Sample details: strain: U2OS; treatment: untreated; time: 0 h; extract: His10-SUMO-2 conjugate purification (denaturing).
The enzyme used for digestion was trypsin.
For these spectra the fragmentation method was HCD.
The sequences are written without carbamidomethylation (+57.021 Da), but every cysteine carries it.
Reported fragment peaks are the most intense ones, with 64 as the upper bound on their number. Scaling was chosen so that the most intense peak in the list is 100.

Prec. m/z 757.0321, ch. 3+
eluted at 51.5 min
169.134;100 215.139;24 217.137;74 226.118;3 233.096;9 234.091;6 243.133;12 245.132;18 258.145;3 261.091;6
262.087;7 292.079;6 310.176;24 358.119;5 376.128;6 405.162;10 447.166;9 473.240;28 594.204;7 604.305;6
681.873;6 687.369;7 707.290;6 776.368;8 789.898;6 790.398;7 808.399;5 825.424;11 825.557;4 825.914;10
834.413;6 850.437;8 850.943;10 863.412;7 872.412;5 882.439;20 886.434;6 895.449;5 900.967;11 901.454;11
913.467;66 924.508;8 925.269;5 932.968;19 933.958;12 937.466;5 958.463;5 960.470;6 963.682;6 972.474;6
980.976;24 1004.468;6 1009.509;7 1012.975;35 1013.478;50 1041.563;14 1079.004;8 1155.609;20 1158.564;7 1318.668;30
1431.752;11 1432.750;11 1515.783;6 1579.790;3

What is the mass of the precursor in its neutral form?
(m/z − 1.00728) × 3 = 2268.074 Da.

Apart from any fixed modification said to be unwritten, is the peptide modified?
Yes, the peptide has oxidation on M7.

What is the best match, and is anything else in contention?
{"LMCTNAM[+15.9949]IYNKPETIYYK": "confident"}

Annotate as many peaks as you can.
215.139 is internal TI; 217.137 is a2; 234.091 is internal CT-CO; 245.132 is b2; 262.087 is internal CT; 292.079 is internal MC; 310.176 is y2; 358.119 is internal CTN-H2O; 376.128 is internal CTN; 405.162 is b3; 447.166 is internal CTNA; 473.240 is y3; 687.369 is y5; 789.898 is y12++; 790.398 is y12++ 13C; 825.424 is y13++; 850.437 is y14-CH4SO++; 850.943 is y14-CH4SO++ 13C; 882.439 is y14++; 895.449 is y7-H2O; 900.967 is y15-CH4SO++; 913.467 is y7; 932.968 is y15++; 980.976 is y16-CH4SO++; 1004.468 is y16-NH3++; 1012.975 is y16++; 1013.478 is y16++ 13C; 1041.563 is y8; 1155.609 is y9; 1318.668 is y10; 1431.752 is y11; 1432.750 is y11 13C

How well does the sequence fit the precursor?
Taking 757.0282 as the calculated m/z, the error equals +5.1 ppm.

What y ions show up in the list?
y2, y3, y5, y7, y8, y9, y10, y11, y12, y13, y14, y15 and y16.

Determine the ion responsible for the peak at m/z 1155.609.
m/z 1155.609 = y9; the last 9 residues (NKPETIYYK), charge 1+.

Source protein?
Bromodomain-containing protein 7 (BRD7, Q9NPI1), residues 202 to 219.